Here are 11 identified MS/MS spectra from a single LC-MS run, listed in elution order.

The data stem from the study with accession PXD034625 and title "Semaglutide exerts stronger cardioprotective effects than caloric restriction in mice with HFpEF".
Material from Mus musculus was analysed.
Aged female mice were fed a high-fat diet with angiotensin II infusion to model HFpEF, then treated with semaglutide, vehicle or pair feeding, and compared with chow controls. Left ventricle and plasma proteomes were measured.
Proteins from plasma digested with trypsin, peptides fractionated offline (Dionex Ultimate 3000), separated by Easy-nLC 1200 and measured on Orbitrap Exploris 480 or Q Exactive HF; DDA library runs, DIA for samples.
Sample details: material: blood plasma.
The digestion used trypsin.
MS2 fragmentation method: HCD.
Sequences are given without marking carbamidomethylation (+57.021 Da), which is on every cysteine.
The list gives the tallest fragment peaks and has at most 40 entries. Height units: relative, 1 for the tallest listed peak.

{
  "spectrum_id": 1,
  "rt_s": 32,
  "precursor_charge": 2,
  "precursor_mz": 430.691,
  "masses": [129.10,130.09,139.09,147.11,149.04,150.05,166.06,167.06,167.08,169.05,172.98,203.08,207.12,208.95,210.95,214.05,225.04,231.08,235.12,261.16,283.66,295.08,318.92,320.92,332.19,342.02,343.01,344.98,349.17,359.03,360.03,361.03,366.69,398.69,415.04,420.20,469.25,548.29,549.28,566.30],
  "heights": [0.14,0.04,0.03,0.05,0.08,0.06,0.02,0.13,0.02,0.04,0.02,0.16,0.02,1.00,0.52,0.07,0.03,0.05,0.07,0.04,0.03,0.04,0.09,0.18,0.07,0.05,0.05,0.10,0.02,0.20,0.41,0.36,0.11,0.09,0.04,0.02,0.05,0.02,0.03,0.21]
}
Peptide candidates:
1. M(+15.99)M(+15.99)PHANK (confidence 90%)
Fragment ions:
* 129.10 = y1-H2O
* 130.09 = y1-NH3
* 147.11 = y1
* 231.08 = b2-CH4SO
* 261.16 = y2
* 283.66 = y5++
* 295.08 = b2
* 332.19 = y3
* 398.69 = prec-CH4SO++
* 469.25 = y4
* 549.28 = y5-NH3
* 566.30 = y5

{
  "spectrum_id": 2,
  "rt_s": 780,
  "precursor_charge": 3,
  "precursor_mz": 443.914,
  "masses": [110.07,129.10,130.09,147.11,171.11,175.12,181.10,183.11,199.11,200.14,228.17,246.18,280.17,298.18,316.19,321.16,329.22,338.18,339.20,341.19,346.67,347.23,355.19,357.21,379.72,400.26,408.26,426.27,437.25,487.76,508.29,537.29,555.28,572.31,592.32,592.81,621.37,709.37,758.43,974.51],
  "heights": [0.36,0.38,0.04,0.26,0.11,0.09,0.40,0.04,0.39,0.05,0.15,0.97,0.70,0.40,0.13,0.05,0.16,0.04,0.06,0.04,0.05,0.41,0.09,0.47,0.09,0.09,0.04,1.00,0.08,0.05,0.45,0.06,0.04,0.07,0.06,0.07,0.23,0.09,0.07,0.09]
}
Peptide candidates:
1. KQVSEHIAVYR (confidence 99%)
Fragment ions:
* 110.07 = immonium H
* 175.12 = y1
* 321.16 = y2-NH3
* 338.18 = y2
* 339.20 = b3-NH3
* 346.67 = b6-NH3++
* 355.19 = b6++
* 379.72 = y6++
* 437.25 = y3
* 487.76 = y8++
* 508.29 = y4
* 537.29 = y9++
* 555.28 = b5-NH3
* 572.31 = b5
* 592.32 = y10-H2O++
* 592.81 = y10-NH3++
* 621.37 = y5
* 709.37 = b6
* 758.43 = y6
* 974.51 = y8

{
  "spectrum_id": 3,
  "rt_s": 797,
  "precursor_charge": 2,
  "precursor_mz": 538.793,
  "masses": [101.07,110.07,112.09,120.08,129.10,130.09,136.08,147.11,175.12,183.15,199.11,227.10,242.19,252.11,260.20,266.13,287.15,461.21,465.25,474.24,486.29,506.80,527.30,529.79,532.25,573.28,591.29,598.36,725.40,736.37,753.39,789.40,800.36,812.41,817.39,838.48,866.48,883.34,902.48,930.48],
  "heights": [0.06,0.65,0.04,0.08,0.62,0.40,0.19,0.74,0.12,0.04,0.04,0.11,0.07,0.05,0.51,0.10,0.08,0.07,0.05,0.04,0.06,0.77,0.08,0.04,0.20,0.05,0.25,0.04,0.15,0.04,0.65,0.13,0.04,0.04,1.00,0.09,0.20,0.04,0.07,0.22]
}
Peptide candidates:
1. RLM(+15.99)SSPELK (confidence 90%)
Fragment ions:
* 112.09 = immonium R-NH3
* 129.10 = y1-H2O
* 130.09 = y1-NH3
* 147.11 = y1
* 199.11 = int PE-CO
* 227.10 = int PE
* 242.19 = y2-H2O
* 260.20 = y2
* 287.15 = b5-H2O++
* 486.29 = y4
* 506.80 = prec-CH4SO++
* 527.30 = b5-CH4SO
* 529.79 = prec-H2O++
* 573.28 = b5-H2O
* 591.29 = b5
* 753.39 = b7-CH4SO
* 789.40 = a7
* 800.36 = b7-NH3
* 817.39 = b7
* 866.48 = b8-CH4SO
* 902.48 = a8
* 930.48 = b8

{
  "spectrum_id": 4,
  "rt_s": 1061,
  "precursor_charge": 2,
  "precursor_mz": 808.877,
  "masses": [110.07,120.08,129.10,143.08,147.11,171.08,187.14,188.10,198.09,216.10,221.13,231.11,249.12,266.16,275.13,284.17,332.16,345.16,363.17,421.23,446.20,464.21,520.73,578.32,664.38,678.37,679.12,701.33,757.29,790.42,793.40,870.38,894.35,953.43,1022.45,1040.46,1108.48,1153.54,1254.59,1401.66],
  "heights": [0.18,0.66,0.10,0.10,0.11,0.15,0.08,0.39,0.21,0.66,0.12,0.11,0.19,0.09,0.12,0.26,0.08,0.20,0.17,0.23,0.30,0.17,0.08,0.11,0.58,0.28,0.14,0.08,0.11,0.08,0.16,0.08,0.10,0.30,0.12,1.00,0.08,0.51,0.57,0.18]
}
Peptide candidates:
1. NTFTLSCDGSLHHK (confidence 99%)
Fragment ions:
* 110.07 = immonium H
* 120.08 = immonium F
* 129.10 = y1-H2O
* 147.11 = y1
* 188.10 = a2
* 198.09 = b2-H2O
* 216.10 = b2
* 221.13 = int TF-CO
* 231.11 = int TF-H2O
* 249.12 = int TF
* 266.16 = y2-H2O
* 275.13 = int HH
* 284.17 = y2
* 345.16 = b3-H2O
* 363.17 = b3
* 421.23 = y3
* 446.20 = b4-H2O
* 464.21 = b4
* 520.73 = y9++
* 678.37 = y6
* 701.33 = y12++
* 793.40 = y7
* 953.43 = y8
* 1022.45 = y9-H2O
* 1040.46 = y9
* 1153.54 = y10
* 1254.59 = y11
* 1401.66 = y12

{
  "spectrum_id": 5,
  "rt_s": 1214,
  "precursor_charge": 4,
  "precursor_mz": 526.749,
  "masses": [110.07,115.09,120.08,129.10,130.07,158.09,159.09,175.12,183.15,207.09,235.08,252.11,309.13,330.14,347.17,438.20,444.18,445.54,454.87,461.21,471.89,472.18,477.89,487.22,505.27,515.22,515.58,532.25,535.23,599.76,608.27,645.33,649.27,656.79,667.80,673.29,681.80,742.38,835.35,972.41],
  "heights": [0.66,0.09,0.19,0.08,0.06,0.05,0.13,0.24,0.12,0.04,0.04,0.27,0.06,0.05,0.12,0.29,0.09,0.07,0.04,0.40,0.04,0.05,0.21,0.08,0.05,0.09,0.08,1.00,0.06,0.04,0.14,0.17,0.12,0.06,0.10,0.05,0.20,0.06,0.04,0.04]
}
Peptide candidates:
1. HNGPENWHKDFPIANGDR (confidence 99%)
Fragment ions:
* 110.07 = immonium H
* 120.08 = immonium F
* 158.09 = y1-NH3
* 159.09 = immonium W
* 175.12 = y1
* 235.08 = b2-NH3
* 252.11 = b2
* 309.13 = b3
* 330.14 = y3-NH3
* 347.17 = y3
* 444.18 = y4-NH3
* 454.87 = b11+++
* 461.21 = y4
* 487.22 = b12+++
* 515.22 = y5-NH3
* 532.25 = y5
* 535.23 = b5
* 599.76 = b10-NH3++
* 608.27 = b10++
* 645.33 = y6
* 649.27 = b6
* 673.29 = b11-NH3++
* 681.80 = b11++
* 742.38 = y7
* 835.35 = b7
* 972.41 = b8

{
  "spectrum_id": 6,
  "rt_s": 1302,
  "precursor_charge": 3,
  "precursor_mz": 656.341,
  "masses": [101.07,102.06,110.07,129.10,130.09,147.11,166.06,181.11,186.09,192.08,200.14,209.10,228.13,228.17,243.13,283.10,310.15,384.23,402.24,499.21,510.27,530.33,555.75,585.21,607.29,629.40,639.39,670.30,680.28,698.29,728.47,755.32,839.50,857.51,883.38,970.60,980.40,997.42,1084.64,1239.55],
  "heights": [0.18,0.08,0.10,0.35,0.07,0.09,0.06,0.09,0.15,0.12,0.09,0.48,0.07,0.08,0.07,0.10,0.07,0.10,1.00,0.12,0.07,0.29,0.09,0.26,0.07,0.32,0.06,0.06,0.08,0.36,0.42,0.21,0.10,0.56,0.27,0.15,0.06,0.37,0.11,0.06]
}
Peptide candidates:
1. AHTDCLGQNLEVVKPGTK (confidence 99%)
Fragment ions:
* 101.07 = immonium Q
* 102.06 = immonium E
* 110.07 = immonium H
* 129.10 = y1-H2O
* 130.09 = y1-NH3
* 147.11 = y1
* 181.11 = a2
* 186.09 = int GQ
* 200.14 = int NL-CO
* 209.10 = b2
* 228.13 = int NL
* 228.17 = int VK
* 243.13 = int LE
* 310.15 = b3
* 384.23 = y4-H2O
* 402.24 = y4
* 499.21 = b9++
* 530.33 = y5
* 555.75 = b10++
* 585.21 = b5
* 629.40 = y6
* 670.30 = a6
* 680.28 = b6-H2O
* 698.29 = b6
* 728.47 = y7
* 755.32 = b7
* 839.50 = y8-H2O
* 857.51 = y8
* 883.38 = b8
* 970.60 = y9
* 980.40 = b9-NH3
* 997.42 = b9
* 1084.64 = y10
* 1239.55 = b11

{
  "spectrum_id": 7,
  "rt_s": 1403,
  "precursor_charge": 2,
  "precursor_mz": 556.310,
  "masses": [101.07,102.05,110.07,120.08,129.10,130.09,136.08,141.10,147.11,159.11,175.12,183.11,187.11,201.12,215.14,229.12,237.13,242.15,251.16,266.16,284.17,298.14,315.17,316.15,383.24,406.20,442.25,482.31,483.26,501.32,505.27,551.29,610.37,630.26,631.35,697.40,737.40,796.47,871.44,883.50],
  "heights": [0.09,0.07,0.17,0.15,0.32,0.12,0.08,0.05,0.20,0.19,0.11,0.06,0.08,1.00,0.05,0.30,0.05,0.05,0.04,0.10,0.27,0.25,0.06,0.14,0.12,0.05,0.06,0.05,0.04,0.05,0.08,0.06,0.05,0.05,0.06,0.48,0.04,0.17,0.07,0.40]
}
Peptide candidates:
1. DLSVSQVVHK (confidence 99%)
Fragment ions:
* 101.07 = immonium Q
* 110.07 = immonium H
* 129.10 = y1-H2O
* 130.09 = y1-NH3
* 147.11 = y1
* 159.11 = int SV-CO
* 187.11 = int SV
* 201.12 = a2
* 229.12 = b2
* 237.13 = int VH
* 266.16 = y2-H2O
* 284.17 = y2
* 298.14 = b3-H2O
* 315.17 = int VSQ
* 316.15 = b3
* 383.24 = y3
* 442.25 = y8++
* 482.31 = y4
* 483.26 = b9++
* 610.37 = y5
* 697.40 = y6
* 796.47 = y7
* 883.50 = y8

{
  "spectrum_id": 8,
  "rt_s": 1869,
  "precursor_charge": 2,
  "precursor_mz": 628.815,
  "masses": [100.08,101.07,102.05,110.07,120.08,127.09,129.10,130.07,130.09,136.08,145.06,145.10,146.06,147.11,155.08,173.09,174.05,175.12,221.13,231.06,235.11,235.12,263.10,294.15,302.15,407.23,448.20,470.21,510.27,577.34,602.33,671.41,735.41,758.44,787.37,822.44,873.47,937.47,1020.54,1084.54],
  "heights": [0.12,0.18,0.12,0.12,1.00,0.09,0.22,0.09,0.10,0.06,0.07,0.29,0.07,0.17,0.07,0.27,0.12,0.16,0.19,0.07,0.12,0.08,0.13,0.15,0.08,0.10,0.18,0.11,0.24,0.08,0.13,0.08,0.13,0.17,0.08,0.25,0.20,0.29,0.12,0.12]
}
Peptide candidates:
1. ATFDSGTGLLM(+15.99)K (confidence 99%)
Fragment ions:
* 120.08 = immonium F
* 129.10 = y1-H2O
* 130.09 = y1-NH3
* 145.06 = int SG
* 145.10 = a2
* 147.11 = y1
* 155.08 = b2-H2O
* 173.09 = b2
* 235.11 = int FD-CO
* 263.10 = int FD
* 294.15 = y2
* 302.15 = b3-H2O
* 407.23 = y3
* 577.34 = y5
* 671.41 = y7-CH4SO
* 735.41 = y7
* 758.44 = y8-CH4SO
* 822.44 = y8
* 873.47 = y9-CH4SO
* 937.47 = y9
* 1020.54 = y10-CH4SO
* 1084.54 = y10

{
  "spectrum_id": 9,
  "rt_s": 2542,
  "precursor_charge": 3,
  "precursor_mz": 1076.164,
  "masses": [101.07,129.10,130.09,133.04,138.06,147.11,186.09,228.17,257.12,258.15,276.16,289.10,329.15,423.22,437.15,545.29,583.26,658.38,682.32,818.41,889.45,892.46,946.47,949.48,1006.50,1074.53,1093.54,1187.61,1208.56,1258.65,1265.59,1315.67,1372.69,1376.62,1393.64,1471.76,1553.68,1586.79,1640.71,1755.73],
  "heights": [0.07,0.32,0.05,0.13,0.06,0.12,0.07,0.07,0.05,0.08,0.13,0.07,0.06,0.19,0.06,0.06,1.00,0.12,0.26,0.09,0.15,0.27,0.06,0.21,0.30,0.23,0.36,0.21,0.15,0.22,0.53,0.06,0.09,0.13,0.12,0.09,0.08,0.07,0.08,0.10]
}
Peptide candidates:
1. VKSTELCAGQLAGGVDSCQGDSGGPLVCFEK (confidence 99%)
Fragment ions:
* 101.07 = immonium Q
* 129.10 = y1-H2O
* 130.09 = y1-NH3
* 133.04 = immonium C(cam)
* 147.11 = y1
* 186.09 = int GQ
* 228.17 = b2
* 257.12 = int AGQ
* 258.15 = y2-H2O
* 276.16 = y2
* 289.10 = int CQ
* 329.15 = int GGVD
* 423.22 = y3
* 437.15 = int CFE
* 545.29 = b5
* 583.26 = y4
* 658.38 = b6
* 682.32 = y5
* 818.41 = b7
* 889.45 = b8
* 892.46 = y7
* 946.47 = b9
* 949.48 = y8
* 1006.50 = y9
* 1074.53 = b10
* 1093.54 = y10
* 1187.61 = b11
* 1208.56 = y11
* 1258.65 = b12
* 1265.59 = y12
* 1315.67 = b13
* 1372.69 = b14
* 1376.62 = y13-NH3
* 1393.64 = y13
* 1471.76 = b15
* 1553.68 = y14
* 1586.79 = b16
* 1640.71 = y15
* 1755.73 = y16

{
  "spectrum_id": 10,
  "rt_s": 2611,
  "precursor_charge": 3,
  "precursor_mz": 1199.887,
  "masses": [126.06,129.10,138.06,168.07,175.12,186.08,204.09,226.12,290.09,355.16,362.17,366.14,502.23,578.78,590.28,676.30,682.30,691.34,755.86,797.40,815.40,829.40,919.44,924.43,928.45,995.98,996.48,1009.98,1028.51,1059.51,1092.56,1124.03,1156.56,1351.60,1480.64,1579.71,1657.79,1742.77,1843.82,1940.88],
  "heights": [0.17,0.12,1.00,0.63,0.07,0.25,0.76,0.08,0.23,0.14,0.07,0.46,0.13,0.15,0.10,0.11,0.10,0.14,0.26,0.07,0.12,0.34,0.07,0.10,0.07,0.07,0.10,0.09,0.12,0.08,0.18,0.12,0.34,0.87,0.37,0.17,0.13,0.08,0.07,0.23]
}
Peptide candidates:
1. KLCM(+15.99)AALSHQPQEFPTYVEPTNDEICEAFR (confidence 90%)
Fragment ions:
* 175.12 = y1
* 226.12 = int QP
* 355.16 = int PQE
* 362.17 = int PTY
* 502.23 = int PQEF
* 578.78 = b10++
* 590.28 = int PTYVE
* 676.30 = y11++
* 682.30 = y5
* 755.86 = b13++
* 829.40 = b14++
* 919.44 = b16-H2O++
* 924.43 = y7
* 928.45 = b16++
* 1009.98 = b17++
* 1028.51 = b9
* 1059.51 = b18++
* 1092.56 = b10-CH4SO
* 1124.03 = b19++
* 1156.56 = b10
* 1351.60 = y11
* 1480.64 = y12
* 1579.71 = y13
* 1657.79 = b14
* 1742.77 = y14
* 1843.82 = y15
* 1940.88 = y16

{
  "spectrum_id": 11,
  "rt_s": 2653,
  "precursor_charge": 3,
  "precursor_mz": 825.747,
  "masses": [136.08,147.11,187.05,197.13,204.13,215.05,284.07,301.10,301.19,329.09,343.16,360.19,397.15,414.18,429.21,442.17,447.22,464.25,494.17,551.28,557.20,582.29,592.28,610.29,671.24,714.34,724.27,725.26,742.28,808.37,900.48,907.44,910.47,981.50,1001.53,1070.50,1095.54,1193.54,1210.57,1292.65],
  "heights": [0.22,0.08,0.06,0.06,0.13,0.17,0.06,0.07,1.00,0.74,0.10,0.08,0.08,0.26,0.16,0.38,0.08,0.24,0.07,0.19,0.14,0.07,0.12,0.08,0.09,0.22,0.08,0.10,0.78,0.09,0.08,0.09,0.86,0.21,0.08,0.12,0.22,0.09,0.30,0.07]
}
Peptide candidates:
1. TLDRETIATYQLYVETTDASGK (confidence 90%)
Fragment ions:
* 136.08 = immonium Y
* 147.11 = y1
* 197.13 = b2-H2O
* 204.13 = y2
* 808.37 = y8
* 900.48 = b8
* 907.44 = y9
* 1001.53 = b9
* 1070.50 = y10
* 1292.65 = b11